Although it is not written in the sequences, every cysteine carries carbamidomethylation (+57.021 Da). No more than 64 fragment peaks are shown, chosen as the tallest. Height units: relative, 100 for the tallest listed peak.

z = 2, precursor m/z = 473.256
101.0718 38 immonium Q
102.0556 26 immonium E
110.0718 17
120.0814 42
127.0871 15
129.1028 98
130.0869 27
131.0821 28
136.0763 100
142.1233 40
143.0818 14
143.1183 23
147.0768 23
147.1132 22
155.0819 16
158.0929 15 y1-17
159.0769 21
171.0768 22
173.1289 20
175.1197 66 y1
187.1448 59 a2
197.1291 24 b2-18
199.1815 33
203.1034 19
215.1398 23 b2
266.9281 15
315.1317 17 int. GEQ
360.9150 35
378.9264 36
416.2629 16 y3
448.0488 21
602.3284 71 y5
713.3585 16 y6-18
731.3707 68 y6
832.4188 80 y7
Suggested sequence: ITEGEQLR
Posterior probability: 0.98
Chemical formula: C39H68N12O15; Neutral mass: 944.497 Da; Order not fixed by the main ion series: G4-E5, Q6-L7

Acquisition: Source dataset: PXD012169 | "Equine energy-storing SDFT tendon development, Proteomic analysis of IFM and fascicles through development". Origin (species): Equus caballus. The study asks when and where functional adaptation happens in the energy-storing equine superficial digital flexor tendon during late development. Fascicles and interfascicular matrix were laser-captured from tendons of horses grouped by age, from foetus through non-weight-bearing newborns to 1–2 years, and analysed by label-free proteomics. Experimental condition: material: superficial digital flexor tendon interfascicular matrix. Proteins were proteolysed with trypsin. Which instrument? Q Exactive.